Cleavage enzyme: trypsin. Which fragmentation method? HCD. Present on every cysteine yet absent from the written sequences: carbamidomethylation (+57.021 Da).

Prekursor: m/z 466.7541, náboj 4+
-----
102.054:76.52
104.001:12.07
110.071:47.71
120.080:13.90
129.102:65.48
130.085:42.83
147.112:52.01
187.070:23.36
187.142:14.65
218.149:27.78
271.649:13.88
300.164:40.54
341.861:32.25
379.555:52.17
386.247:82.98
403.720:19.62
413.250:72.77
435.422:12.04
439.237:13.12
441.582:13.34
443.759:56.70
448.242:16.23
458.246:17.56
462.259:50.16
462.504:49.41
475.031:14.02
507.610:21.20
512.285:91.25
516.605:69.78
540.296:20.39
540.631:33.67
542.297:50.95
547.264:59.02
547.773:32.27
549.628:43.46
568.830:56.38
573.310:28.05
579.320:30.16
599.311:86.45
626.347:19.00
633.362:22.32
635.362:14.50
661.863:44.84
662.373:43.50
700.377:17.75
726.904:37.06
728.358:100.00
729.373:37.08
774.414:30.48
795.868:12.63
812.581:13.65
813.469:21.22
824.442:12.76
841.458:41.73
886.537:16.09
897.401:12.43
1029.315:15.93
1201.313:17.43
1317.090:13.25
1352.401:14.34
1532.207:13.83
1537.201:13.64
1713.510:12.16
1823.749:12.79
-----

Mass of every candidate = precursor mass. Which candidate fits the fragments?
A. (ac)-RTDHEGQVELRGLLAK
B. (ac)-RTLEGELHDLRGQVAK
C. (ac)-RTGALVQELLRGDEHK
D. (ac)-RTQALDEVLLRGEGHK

B ((ac)-RTLEGELHDLRGQVAK). Matched b and y ions per candidate: 5 for A, 23 for B, 3 for C and 3 for D.

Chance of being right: 0.99
Ions assigned: b6 = 728.358, y9++ = 512.285, b5 = 599.311, y7++ = 386.247, immonium E = 102.054, b3 = 413.250, b13+++ = 516.605, y1-H2O = 129.102, b9++ = 547.264, y8++ = 443.759, y10++ = 568.830, y10+++ = 379.555, y1 = 147.112, b4 = 542.297, precursor-H2O++++ = 462.259, precursor-NH3++++ = 462.504, immonium H = 110.071, y12++ = 661.863, b14+++ = 549.628, y1-NH3 = 130.085, b7 = 841.458, b2 = 300.164, y9+++ = 341.861, b13++ = 774.414, b15+++ = 573.310, y2 = 218.149, internal EG = 187.070, y11++ = 633.362, b4++ = 271.649, y12+++ = 441.582, y15-H2O++ = 824.442